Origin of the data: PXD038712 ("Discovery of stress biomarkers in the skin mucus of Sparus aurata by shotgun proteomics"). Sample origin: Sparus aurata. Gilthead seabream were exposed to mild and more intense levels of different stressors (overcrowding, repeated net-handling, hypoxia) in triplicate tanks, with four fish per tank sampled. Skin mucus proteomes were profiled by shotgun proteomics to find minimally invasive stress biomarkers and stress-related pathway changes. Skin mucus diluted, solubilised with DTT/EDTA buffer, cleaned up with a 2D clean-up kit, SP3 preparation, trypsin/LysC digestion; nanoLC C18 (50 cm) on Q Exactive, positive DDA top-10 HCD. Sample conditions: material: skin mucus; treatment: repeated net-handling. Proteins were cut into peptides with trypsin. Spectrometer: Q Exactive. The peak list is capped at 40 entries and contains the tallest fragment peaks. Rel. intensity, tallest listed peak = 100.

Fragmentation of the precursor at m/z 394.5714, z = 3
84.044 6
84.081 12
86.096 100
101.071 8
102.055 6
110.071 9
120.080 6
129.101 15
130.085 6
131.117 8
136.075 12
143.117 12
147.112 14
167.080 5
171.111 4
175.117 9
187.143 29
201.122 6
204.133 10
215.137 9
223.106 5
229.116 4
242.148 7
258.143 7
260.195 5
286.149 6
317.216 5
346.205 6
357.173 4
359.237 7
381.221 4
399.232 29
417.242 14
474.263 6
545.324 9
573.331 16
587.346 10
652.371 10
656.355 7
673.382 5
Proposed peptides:
- ERLPVGLAAQK (0.99)
Modified residues: none
Chemical formula: C52H92N16O15
Share of listed intensity explained: 61%
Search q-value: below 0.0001
Organism: Sparus aurata
Neutral mass: 1180.692 Da
Fragment annotation: 147.112 y1 | 346.205 y3 | 417.242 y4 | 587.346 y6 | 286.149 b2 | 399.232 b3 | 652.371 b6 | 129.101 y1-H2O | 130.085 y1-NH3 | 258.143 y2-NH3 | 381.221 b3-H2O | 102.055 a1 | 143.117 int(GL-CO) | 171.111 int(GL) | 242.148 int(GLA) | 84.044 Imm-E-H2O | 84.081 Imm-K-NH3 | 86.096 Imm-L/I | 101.071 Imm-Q